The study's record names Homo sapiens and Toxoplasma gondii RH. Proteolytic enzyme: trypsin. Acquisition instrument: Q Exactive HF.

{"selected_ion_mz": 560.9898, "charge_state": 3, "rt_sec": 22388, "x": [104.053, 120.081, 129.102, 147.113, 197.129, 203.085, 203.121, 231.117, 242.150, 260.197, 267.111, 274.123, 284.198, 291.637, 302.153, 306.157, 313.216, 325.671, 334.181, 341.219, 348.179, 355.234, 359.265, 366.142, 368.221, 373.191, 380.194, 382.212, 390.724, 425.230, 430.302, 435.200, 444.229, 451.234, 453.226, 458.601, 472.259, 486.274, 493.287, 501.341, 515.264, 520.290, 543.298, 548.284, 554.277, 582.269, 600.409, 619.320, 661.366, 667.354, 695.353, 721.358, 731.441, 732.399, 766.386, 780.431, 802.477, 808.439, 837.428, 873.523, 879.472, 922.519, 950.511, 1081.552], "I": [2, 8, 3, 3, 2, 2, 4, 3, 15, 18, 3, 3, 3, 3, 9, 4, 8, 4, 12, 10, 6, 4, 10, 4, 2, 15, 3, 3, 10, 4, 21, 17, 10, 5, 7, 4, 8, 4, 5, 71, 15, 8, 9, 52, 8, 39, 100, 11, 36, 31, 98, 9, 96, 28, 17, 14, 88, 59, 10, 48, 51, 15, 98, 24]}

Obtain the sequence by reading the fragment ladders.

Since the precursor at m/z 560.9898 has charge 3+, its neutral mass is 1679.948 Da.

Here is the y series, read from the C-terminus and starting from water plus a proton (19.018):
y1 147.113: +128.095 = K
y2 260.197: +113.084 = L/I
y3 359.265: +99.068 = V
y4 430.302: +71.037 = A
y5 501.341: +71.039 = A
y6 600.409: +99.068 = V
y 873.523: +273.114 = maybe C(+57.02) + L/I, or S + W; order not shown
Last y ion to whole peptide (MH+): 807.43 = unidentified residues

b series from the N-terminal end, starting value H+ (1.007):
b 453.226: +452.219 = unidentified residues
b 582.269: +129.043 = E
b 695.353: +113.084 = L/I
b 808.439: +113.086 = L/I
b 879.472: +71.033 = A
b 950.511: +71.039 = A
b 1081.552: +131.041 = M

What the steps support is {452.219}ELLAAMVAAVLK; they leave the rest open. Mass does not tell L from I, so L stands for either.

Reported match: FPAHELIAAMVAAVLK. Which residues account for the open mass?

FPAH accounts for the 452.219 gap (calc. 452.217).
Calculated mass 1679.943 Da; observed 1679.948 Da.

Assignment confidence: very strong, 99%
Explained peaks: 104.053 imm. M, 120.081 imm. F, 129.102 y1-H2O, 147.113 y1, 203.085 internal-AM, 203.121 internal-MV-CO, 231.117 internal-MV, 242.150 internal-VAA, 260.197 y2, 267.111 internal-HE, 274.123 internal-AAM, 284.198 internal-AVL, 291.637 b5++, 302.153 internal-AMV, 306.157 internal-PAH, 341.219 internal-VAAV, 348.179 b6++, 355.234 internal-AAVL, 359.265 y3, 373.191 internal-AAMV, 380.194 internal-HEL, 425.230 a4, 430.302 y4, 435.200 internal-PAHE, 451.234 internal-AHEL, 453.226 b4, 501.341 y5, 548.284 internal-PAHEL, 554.277 a5, 582.269 b5, 600.409 y6, 661.366 internal-PAHELI, 667.354 a6, 695.353 b6, 808.439 b7, 873.523 y9, 879.472 b8, 922.519 a9, 950.511 b9, 1081.552 b10